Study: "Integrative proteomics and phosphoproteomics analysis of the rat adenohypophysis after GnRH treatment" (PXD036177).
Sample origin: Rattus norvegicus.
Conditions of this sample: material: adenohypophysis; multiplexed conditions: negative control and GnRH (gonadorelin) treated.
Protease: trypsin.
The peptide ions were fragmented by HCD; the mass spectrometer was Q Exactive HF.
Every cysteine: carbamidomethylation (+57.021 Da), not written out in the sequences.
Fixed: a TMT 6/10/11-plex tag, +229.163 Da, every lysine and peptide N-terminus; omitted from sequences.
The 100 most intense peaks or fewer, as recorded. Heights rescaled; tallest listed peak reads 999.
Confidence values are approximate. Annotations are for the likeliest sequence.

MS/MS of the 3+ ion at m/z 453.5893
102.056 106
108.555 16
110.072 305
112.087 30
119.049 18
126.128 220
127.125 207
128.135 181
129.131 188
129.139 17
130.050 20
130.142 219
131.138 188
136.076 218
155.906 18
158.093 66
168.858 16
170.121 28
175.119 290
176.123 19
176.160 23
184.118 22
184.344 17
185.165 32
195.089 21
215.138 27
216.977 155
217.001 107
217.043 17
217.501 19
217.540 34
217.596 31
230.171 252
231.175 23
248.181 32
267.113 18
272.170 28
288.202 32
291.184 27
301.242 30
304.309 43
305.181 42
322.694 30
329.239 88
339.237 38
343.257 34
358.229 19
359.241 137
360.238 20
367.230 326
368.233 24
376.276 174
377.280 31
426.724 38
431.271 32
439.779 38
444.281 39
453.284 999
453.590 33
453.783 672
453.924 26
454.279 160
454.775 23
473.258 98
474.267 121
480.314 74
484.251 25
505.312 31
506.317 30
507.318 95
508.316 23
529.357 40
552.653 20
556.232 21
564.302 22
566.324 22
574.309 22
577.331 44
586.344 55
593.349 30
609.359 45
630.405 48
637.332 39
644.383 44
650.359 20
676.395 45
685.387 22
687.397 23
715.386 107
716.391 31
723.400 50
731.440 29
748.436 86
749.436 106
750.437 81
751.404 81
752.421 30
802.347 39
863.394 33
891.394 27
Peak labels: 376.276 (y1), 507.318 (y2), 644.383 (y3), 322.694 (y3^2+), 358.229 (b1), 473.258 (b2), 586.344 (b3), 715.386 (b4), 426.724 (b5^2+), 453.590 (precursor^3+), 102.056 (imm. E), 110.072 (imm. H), 230.171 (intact tag), 126.128 (reporter), 127.125 (reporter), 128.135 (reporter), 129.131 (reporter), 129.139 (reporter), 130.142 (reporter), 131.138 (reporter), 231.175 (intact tag isotope), 377.280 (y1 isotope), 453.924 (precursor^3+ isotope), 716.391 (b4 isotope)
Putative peptide: QDIEHMK (confidence 0.98)
Modifications: only the fixed ones | Calculated mass: 1357.7430 Da | Error: +2.3 ppm | Explained intensity: 33% | Bond coverage: 6 of 6 | Observed mass: 1357.746 Da